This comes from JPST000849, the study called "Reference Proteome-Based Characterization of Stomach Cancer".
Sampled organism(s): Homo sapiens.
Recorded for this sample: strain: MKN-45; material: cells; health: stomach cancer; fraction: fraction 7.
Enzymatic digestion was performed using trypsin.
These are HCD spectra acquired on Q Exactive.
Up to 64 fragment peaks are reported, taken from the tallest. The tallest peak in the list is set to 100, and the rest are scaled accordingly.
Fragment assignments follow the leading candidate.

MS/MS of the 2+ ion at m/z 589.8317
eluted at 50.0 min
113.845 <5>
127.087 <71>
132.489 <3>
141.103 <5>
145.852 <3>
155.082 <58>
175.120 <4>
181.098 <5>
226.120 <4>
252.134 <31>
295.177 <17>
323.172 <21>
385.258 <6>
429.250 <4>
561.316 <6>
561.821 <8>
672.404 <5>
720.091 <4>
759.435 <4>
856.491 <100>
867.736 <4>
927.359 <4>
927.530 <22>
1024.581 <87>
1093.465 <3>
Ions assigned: 175.12 y1 +R; 385.26 y3 +PI; 672.40 y6 +SSL; 759.44 y7 +S; 856.49 y8 +P; 927.53 y9 +A; 1024.58 y10 +P; 561.32 y11++ +P; 155.08 b2 +GP; 252.13 b3 +P; 323.17 b4 +A; 127.09 a2; 295.18 a4; 561.82 y11++ iso1
Possible sequences: {"GPPAPSSSLPIR": "very high"}
Formula: C52H87N15O16
Theoretical neutral mass: 1177.6455 Da
Mass error: +2.8 ppm
Cleavages seen: 8 of 11
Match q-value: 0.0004
Source protein: RNA polymerase II subunit A C-terminal domain phosphatase (CTDP1, Q9Y5B0)
Taxon: Homo sapiens